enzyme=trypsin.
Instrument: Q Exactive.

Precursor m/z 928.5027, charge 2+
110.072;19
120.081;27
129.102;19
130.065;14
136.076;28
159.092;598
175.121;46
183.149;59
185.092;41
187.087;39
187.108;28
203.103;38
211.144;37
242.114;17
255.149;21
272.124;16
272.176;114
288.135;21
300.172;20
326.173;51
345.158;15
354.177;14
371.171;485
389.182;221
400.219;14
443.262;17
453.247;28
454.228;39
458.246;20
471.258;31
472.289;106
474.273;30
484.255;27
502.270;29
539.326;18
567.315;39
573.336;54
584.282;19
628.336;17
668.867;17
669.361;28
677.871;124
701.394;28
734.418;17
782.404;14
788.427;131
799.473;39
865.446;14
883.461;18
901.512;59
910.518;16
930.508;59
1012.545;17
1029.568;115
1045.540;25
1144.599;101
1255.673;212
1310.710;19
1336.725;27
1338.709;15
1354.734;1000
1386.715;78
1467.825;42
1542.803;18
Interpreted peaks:
y12+: 1354.734
immonium W: 159.092
b3-H2O+: 371.171
b3+: 389.182
y7+: 788.427
y12++: 677.871
y9+: 1029.568
int(WI-CO): 272.176
y4+: 472.289
y10+: 1144.599
y8+: 901.512
int(IP-CO): 183.149
y5+: 573.336
int(PLD): 326.173
y1+: 175.121
y13+: 1467.825
b2-H2O+: 185.092
int(PLDQ): 454.228
int(PLDQL): 567.315
b2+: 203.103
int(IP): 211.144
a4+: 474.273
b4+: 502.270
y6+: 701.394
y12-NH3++: 669.361
y12-H2O+: 1336.725
b4-H2O+: 484.255
int(TW): 288.135
int(WI): 300.172
y9-NH3+: 1012.545
y13++: 734.418
y12-H2O++: 668.867
Proposed peptide: TTWIPLDQLSQTPSLR
Assignment confidence: 99%
Formula: C83H134N22O26
Calculated mass: 1854.9840 Da
Mass error: +3.7 ppm
Share of listed intensity explained: 80%
Cleavages seen: 11 of 15
Observed mass: 1854.991 Da
Residues the ladder does not order: P5-L6, P13-L15